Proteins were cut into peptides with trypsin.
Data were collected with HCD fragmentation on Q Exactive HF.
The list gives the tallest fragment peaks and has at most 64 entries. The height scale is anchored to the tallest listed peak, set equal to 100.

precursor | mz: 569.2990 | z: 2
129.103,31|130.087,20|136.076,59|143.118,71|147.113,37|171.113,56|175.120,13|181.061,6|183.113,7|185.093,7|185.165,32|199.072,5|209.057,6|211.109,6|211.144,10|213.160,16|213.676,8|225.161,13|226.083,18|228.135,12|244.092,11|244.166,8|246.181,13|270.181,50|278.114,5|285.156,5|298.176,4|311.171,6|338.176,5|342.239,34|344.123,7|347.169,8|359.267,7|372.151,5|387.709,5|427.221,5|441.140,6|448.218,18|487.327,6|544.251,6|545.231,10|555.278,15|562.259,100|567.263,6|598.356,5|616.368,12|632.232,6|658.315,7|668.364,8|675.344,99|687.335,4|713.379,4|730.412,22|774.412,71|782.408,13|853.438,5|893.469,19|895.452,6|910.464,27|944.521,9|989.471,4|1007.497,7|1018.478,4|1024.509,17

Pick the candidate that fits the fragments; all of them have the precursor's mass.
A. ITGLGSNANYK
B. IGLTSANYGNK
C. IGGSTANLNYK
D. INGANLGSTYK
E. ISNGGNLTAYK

The answer is D.

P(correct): 0.99
Fragment assignments: y(1)-H2O = 129.103, y(1)-NH3 = 130.087, Y immonium = 136.076, y(1) = 147.113, b(2)-NH3 = 211.109, b(2) = 228.135, b(3) = 285.156, y(8)(2+) = 427.221, y(5) = 555.278, y(6) = 668.364, y(7) = 782.408, y(8) = 853.438, y(9) = 910.464, y(10) = 1024.509
Probably co-isolated: ENYNEQLVK/2 at m/z 568.78, with b(2) = 244.092, y(2) = 246.181, y(3) = 359.267, y(4) = 487.327, y(5) = 616.368, y(6) = 730.412, y(7) = 893.469